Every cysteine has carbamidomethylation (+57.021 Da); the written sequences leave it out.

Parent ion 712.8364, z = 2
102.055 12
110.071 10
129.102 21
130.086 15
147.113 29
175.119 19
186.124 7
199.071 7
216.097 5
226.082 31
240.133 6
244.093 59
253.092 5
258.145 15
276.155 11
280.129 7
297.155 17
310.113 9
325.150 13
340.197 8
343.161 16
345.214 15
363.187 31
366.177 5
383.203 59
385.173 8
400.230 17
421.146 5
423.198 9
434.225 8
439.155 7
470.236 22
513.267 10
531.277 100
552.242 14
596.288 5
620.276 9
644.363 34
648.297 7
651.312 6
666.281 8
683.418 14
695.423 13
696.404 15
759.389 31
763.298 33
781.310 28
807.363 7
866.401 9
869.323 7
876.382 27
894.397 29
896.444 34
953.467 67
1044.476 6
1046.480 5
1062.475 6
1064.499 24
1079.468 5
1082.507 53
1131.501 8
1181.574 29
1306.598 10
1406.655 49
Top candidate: ENVEGHDLPASEK 99%
Mods: none; Molecular formula: C59H93N17O24; Calculated mass: 1423.6579 Da; Bonds covered: 11 of 12; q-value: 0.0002; Neutral mass: 1423.658 Da; Stretches of unproven order: E1-N2
Matched peaks:
- 102.055: a1
- 110.071: imm(H)
- 129.102: y1-H2O
- 130.086: y1-NH3
- 147.113: y1
- 216.097: a2
- 226.082: b2-H2O
- 244.093: b2
- 253.092: internal HD
- 258.145: y2-H2O
- 276.155: y2
- 310.113: internal GHD
- 325.150: b3-H2O
- 343.161: b3
- 363.187: y3
- 366.177: internal HDL
- 385.173: internal PASE
- 423.198: internal VEGH
- 434.225: y4
- 439.155: internal EGHD
- 513.267: y5-H2O
- 531.277: y5
- 644.363: y6
- 666.281: b6
- 759.389: y7
- 763.298: b7-H2O
- 781.310: b7
- 866.401: a8
- 876.382: b8-H2O
- 894.397: b8
- 896.444: y8
- 953.467: y9
- 1044.476: b10-H2O
- 1062.475: b10
- 1064.499: y10-H2O
- 1082.507: y10
- 1131.501: b11-H2O
- 1181.574: y11

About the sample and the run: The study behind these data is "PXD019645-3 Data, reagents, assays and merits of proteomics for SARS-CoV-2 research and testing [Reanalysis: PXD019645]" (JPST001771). The study provides deep proteomes of cell line models used in SARS-CoV-2 research (Calu-3, Caco-2, ACE2-transfected A549, Vero E6) and follows proteome changes upon SARS-CoV-2 infection of Vero E6 cells. It also builds spectral libraries for DIA and PRM assays of viral proteins. Recorded for this sample: material: cells. Proteins were subjected to digestion with trypsin. Instrument | Orbitrap Fusion Lumos.